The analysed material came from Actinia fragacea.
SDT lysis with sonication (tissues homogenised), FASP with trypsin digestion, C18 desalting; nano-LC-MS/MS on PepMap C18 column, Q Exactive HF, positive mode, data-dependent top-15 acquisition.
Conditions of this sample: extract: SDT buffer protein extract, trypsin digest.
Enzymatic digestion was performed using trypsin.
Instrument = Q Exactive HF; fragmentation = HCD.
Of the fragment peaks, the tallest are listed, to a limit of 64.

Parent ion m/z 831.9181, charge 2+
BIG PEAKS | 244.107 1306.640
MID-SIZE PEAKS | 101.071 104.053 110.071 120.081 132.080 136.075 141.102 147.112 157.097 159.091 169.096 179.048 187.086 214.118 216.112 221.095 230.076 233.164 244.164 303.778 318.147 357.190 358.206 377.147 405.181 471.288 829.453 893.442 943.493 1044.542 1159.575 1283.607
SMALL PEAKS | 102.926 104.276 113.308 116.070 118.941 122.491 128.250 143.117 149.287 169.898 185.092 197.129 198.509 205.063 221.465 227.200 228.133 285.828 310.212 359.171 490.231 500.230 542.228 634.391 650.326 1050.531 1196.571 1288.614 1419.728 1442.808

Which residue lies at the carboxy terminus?
That is lysine (K).

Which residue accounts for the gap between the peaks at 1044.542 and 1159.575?
Delta = 115.033; match: aspartate (D) (residue mass 115.027).

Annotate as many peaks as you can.
| m/z | ion |
|---|---|
| 147.112 | y1 |
| 244.164 | y2 |
| 358.206 | y3 |
| 471.288 | y4 |
| 829.453 | y7 |
| 943.493 | y8 |
| 1044.542 | y9 |
| 1159.575 | y10 |
| 1306.640 | y11 |
| 1419.728 | y12 |
| 244.107 | b2 |
| 357.190 | b3 |
| 1288.614 | b11-NH3 |
| 216.112 | a2 |
| 228.133 | LN internal |
| 359.171 | NML internal |
| 104.053 | imm(M) |
| 120.081 | imm(F) |
| 159.091 | imm(W) |

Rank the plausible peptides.
GWIFDTNNMLLNPK (0.99)

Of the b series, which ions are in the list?
b2 and b3.

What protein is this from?
COP9 signalosome complex subunit 8-like (LOC116306147, A0A6P8IY16, Actinia tenebrosa), residues 143 to 156.